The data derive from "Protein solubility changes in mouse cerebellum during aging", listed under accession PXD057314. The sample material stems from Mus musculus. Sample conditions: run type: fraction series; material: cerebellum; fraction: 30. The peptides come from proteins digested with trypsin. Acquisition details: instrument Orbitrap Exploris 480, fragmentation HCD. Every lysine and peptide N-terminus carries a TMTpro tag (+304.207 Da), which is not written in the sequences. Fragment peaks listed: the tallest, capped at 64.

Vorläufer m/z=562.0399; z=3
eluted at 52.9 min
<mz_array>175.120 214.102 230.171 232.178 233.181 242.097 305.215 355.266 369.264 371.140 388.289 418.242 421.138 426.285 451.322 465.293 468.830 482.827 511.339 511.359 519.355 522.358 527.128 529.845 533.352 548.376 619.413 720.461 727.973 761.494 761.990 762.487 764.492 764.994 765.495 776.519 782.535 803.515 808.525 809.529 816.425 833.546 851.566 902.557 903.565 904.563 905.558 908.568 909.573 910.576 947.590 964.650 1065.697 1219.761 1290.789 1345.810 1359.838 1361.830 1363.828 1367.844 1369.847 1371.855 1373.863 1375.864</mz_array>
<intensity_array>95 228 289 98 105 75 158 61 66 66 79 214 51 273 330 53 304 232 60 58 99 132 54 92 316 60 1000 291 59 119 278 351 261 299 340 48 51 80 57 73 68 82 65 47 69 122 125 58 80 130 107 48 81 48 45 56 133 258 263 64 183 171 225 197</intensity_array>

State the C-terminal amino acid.
Residue: lysine (K).

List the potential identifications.
KNITPAK
Reliability: 99%
Alternative assignments: -

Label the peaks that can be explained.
[(305.215, "intact tag"), (369.264, "b1^2"), (426.285, "b2^2"), (451.322, "y1"), (465.293, "y6-18^2"), (482.827, "b3^2"), (522.358, "y2"), (533.352, "b4^2"), (619.413, "y3"), (720.461, "y4"), (833.546, "y5"), (851.566, "b2"), (947.590, "y6"), (964.650, "b3"), (1065.697, "b4")]